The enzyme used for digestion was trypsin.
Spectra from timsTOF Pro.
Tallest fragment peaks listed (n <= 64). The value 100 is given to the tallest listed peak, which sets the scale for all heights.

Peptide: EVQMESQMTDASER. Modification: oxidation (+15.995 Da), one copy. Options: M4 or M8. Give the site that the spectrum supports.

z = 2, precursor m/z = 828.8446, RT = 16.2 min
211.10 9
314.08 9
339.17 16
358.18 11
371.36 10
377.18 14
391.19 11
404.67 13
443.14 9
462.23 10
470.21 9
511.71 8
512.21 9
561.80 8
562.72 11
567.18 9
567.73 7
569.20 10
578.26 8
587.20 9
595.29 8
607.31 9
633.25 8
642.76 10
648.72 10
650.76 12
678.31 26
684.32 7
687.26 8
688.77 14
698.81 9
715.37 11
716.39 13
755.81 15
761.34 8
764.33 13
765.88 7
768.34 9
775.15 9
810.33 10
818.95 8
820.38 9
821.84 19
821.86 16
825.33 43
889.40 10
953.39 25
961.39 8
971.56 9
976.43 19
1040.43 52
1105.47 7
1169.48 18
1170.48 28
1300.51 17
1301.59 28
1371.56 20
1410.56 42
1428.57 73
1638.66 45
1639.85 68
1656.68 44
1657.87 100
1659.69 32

Position of the modification: M8. Written out: EVQMESQM(+15.99)TDASER. The assignment to M8 agrees with y7 at 825.33, y8 at 953.39 and y9 at 1040.43, while the assignment to M4 does not.

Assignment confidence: 0.99
Marked peaks:
b3-H2O 339.17
y3 391.19
y7-NH3(2+) 404.67
y4 462.23
b4-H2O 470.21
y9-H2O(2+) 511.71
y9-NH3(2+) 512.21
y11(2+) 650.76
y6 678.31
b6-NH3 687.26
y13-NH3(2+) 755.81
y7-CH4SO 761.34
y13(2+) 764.33
y7 825.33
y8 953.39
b8-H2O 961.39
y9-CH4SO 976.43
y9 1040.43
y10-CH4SO 1105.47
y10 1169.48
y11 1300.51
y12-H2O 1410.56
y12 1428.57
prec 1656.68